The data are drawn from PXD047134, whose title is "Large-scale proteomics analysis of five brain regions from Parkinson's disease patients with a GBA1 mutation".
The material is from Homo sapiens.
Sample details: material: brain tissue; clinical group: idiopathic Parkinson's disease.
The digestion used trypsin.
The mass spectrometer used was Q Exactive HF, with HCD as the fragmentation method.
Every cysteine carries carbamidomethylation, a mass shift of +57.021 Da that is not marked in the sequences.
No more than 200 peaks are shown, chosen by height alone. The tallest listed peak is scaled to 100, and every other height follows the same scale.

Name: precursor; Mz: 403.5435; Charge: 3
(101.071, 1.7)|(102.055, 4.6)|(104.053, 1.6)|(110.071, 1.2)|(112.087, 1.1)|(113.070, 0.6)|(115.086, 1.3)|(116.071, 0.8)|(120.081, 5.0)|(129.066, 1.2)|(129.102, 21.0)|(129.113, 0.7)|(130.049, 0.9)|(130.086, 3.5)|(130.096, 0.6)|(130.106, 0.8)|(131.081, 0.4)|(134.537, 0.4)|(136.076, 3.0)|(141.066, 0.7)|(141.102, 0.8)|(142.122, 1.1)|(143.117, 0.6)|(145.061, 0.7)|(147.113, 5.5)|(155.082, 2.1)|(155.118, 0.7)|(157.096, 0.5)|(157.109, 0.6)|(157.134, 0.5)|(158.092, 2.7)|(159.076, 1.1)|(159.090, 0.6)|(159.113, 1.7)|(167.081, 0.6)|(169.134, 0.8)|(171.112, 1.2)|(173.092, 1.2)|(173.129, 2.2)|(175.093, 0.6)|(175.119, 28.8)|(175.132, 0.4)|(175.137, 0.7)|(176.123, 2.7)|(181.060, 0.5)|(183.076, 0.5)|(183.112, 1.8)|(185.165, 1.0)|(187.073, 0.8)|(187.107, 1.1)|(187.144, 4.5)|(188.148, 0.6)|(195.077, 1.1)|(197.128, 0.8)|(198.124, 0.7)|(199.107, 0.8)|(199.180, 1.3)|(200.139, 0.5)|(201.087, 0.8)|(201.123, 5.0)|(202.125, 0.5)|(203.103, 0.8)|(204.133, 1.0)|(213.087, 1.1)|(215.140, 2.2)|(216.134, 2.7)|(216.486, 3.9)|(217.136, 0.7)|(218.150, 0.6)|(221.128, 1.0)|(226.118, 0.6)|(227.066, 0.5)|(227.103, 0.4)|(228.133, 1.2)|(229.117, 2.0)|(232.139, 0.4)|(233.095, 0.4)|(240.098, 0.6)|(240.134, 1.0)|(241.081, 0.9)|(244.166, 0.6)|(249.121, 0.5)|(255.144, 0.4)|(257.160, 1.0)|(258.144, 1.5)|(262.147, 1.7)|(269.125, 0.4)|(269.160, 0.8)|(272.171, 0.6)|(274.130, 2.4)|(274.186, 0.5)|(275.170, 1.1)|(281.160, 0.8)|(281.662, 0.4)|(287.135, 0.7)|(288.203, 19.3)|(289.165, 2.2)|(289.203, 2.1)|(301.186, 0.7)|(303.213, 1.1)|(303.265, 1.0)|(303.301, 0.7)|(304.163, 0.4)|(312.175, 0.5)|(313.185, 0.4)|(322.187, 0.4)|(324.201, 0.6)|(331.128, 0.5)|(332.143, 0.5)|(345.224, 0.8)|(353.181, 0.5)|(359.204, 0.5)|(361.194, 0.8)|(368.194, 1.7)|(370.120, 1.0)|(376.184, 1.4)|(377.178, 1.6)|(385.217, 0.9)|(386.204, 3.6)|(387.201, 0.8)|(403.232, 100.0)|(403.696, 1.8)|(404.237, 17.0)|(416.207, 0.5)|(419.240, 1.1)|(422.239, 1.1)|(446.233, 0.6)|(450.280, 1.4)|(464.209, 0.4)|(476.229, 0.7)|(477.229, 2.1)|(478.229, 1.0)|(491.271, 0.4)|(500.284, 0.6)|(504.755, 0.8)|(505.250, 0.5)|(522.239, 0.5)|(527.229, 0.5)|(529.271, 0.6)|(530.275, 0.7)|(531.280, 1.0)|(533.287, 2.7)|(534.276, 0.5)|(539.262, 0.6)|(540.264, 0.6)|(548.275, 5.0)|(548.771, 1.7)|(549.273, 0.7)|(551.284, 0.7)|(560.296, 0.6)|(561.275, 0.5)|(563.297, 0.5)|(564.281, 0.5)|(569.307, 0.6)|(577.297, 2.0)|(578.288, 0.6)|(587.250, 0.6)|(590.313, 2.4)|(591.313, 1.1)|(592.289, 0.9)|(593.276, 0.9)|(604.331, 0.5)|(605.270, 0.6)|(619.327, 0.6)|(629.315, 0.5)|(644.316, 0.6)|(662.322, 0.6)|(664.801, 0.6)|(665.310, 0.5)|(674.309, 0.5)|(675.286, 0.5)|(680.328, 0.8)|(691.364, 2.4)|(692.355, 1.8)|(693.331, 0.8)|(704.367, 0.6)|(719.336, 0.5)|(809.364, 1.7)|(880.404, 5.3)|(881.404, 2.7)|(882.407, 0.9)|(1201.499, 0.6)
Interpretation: ISKAEEEFQK (99%)
Molecular formula: C53H85N13O19
Explained intensity: 19%
Bond coverage: 9 of 9
Neutral mass: 1207.609 Da
Identified fragments:
* 147.113 = y1 +K
* 275.170 = y2 +Q
* 422.239 = y3 +F
* 551.284 = y4 +E
* 680.328 = y5 +E
* 809.364 = y6 +E
* 880.404 = y7 +A
* 504.755 = y8(2+) +K
* 548.275 = y9(2+) +S
* 201.123 = b2 +IS
* 129.102 = y1-H2O
* 130.086 = y1-NH3
* 257.160 = y2-H2O
* 258.144 = y2-NH3
* 662.322 = y5-H2O
* 539.262 = y9-H2O(2+)
* 183.112 = b2-H2O
* 173.129 = a2
* 101.071 = imm(Q)
* 102.055 = imm(E)
* 120.081 = imm(F)
* 202.125 = b2 isotope
* 881.404 = y7 isotope
* 882.407 = y7 2nd isotope